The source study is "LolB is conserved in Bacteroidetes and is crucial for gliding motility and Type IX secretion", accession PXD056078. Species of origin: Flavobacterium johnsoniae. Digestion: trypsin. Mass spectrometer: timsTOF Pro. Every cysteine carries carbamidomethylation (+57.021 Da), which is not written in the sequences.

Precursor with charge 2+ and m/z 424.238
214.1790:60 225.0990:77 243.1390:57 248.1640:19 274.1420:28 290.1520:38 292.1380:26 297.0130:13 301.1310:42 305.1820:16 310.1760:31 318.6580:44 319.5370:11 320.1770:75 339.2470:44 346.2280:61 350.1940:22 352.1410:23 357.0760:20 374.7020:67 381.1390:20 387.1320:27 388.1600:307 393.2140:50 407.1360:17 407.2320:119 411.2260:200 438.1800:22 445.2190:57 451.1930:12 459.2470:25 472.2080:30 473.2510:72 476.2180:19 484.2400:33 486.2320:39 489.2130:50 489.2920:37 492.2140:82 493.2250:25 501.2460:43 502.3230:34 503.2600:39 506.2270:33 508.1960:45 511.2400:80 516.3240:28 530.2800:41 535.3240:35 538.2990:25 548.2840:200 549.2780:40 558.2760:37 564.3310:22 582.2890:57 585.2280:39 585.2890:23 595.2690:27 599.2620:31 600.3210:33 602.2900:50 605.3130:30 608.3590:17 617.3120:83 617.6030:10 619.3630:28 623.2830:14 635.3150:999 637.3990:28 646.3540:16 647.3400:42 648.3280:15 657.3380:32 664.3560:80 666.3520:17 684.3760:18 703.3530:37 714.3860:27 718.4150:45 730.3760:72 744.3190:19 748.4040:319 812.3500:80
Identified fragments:
248.1640	y2
411.2260	y3
548.2840	y4
635.3150	y5
748.4040	y6
374.7020	y6²⁺
600.3210	b5
393.2140	y3-H2O
530.2800	y4-H2O
617.3120	y5-H2O
730.3760	y6-H2O
225.0990	internal SH
301.1310	internal HY
489.2130	internal SHYT
501.2460	internal ISHY
First choice: VISHYTK
Certainty: 0.99
Other candidates: n/a
Chemical formula: C39H62N10O11
Monoisotopic mass: 846.4600 Da
Share of listed intensity explained: 46%
Cleavages seen: 5 of 6
Protein match: Nicotinate phosphoribosyltransferase (pncB, A0A1M5P343)
Protein's organism: Flavobacterium johnsoniae
Precursor neutral mass: 846.461 Da